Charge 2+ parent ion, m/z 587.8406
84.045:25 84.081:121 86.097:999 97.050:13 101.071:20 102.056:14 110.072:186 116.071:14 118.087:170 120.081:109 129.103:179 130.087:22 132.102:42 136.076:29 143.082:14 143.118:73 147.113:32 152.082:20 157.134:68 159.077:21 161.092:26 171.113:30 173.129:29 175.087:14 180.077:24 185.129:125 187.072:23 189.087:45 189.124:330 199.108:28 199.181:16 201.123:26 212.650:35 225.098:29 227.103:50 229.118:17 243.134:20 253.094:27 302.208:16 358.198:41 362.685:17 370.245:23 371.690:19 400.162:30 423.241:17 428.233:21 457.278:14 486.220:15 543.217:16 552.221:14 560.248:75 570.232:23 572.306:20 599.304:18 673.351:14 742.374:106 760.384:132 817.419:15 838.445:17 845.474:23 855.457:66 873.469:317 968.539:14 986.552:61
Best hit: KQLSDTSIIAV
Confidence: 99%
Molecular formula: C51H91N13O18
Error: +5.2 ppm
Cleavages seen: 8 of 10
Protein match: F-box/LRR-repeat protein 17 (FBXL17, Q9UF56)
Position in protein: 423-433
Fragment ions: 86.10 imm L/I, 189.12 y2, 873.47 b8, 118.09 y1, 760.38 b7, 185.13 int(IA), 84.08 imm K-NH3, 742.37 b7-H2O, 157.13 int(IA-CO), 855.46 b8-H2O, 986.55 b9, 189.09 int(TS), 171.11 y2-H2O, 173.13 int(LS-CO), 161.09 int(TS-CO), 201.12 int(LS), 84.05 imm Q-NH3, 370.25 b3, 845.47 a8, 428.23 b8-H2O 2+, 101.07 imm Q, 572.31 b5, 371.69 b7-H2O 2+, 302.21 y3, 968.54 b9-H2O, 673.35 b6, 457.28 b4

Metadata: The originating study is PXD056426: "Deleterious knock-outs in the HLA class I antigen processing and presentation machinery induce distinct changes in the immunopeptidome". Sample: Homo sapiens. The spectra come from peptides that were not subjected to protease digestion. Run on Q Exactive HF, fragmented with HCD.